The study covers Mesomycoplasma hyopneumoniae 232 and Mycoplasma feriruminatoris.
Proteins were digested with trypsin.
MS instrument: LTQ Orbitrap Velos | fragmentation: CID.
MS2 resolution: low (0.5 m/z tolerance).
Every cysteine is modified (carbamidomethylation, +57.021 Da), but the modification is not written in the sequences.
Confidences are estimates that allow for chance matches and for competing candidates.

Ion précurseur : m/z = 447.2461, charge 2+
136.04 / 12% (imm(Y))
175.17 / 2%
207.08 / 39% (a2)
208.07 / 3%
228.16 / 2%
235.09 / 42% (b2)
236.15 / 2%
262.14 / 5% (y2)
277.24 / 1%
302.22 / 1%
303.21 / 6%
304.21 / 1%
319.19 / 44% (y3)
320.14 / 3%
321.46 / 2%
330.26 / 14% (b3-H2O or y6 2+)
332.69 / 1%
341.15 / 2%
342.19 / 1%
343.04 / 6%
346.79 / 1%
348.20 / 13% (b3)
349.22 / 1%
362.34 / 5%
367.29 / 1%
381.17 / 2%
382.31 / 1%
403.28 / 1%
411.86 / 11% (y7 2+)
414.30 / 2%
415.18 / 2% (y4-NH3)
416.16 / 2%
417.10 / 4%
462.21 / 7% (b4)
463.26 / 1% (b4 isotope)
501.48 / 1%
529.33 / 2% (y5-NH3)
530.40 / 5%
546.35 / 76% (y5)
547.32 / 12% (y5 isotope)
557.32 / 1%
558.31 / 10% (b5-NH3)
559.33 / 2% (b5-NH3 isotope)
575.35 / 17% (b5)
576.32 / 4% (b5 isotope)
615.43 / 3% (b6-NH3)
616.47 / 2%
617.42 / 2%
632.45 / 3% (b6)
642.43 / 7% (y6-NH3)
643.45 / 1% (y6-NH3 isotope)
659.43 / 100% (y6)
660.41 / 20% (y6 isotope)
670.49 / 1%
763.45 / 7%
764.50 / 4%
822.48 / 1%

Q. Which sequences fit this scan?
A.
- AYINLGSR (confidence 99%)

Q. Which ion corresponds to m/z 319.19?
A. m/z 319.19 is due to y3, that is, the last 3 residues (GSR), charge 1+.

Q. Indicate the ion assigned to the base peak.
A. m/z 659.43 is y6: the last 6 residues (INLGSR), charge 1+.

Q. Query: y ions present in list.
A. y2, y3, y5, y6 and y7.

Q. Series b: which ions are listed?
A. b2, b3, b4, b5 and b6.